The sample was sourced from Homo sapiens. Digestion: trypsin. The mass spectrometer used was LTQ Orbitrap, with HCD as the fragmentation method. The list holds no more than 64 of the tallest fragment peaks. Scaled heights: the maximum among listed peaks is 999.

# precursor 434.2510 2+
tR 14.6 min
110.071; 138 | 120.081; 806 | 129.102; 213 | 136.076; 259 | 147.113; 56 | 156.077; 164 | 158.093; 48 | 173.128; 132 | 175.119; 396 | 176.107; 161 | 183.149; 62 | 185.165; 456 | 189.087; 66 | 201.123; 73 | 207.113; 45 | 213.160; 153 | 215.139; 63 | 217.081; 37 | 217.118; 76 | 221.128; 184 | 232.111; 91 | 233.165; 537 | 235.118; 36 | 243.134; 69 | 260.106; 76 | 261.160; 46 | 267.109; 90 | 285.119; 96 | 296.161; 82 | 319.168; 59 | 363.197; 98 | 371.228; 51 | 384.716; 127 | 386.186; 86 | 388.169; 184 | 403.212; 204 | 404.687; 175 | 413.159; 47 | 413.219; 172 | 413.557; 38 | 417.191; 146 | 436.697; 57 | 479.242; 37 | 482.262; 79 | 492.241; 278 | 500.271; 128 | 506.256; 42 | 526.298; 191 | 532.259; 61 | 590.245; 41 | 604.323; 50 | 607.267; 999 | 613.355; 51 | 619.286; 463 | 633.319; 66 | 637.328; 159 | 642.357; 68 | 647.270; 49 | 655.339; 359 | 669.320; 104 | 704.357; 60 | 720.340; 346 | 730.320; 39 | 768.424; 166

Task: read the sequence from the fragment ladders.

The precursor appears at m/z 434.2510 with charge 2+; its neutral mass is 866.487 Da.

y series (read from the C-terminus; start 19.018, water plus a proton):
y1 156.077: +137.059 = H
y2 285.119: +129.042 = E
y4 526.298: +241.179 = tentatively K + L/I, order unknown
y5 655.339: +129.041 = E
y6 768.424: +113.085 = L/I
The whole peptide (MH+) lies 99.07 above the last y ion, matching V

Sequence with mass gaps: VLE<241.179>EH. L stands for leucine or isoleucine, which have the same mass.

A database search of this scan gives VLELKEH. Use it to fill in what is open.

241.179: LK, 241.179 by calculation
The whole peptide comes to 866.486 Da, against 866.487 measured.

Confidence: 95%
Interpreted peaks: 110.07 [H immonium]; 156.08 [y1+]; 185.17 [a2+]; 213.16 [b2+]; 267.11 [y2-H2O+]; 285.12 [y2+]; 319.17 [y5-H2O++]; 371.23 [internal-ELK]; 384.72 [y6++]; 500.27 [internal-ELKE]; 526.30 [y4+]; 637.33 [y5-H2O+]; 655.34 [y5+]; 768.42 [y6+]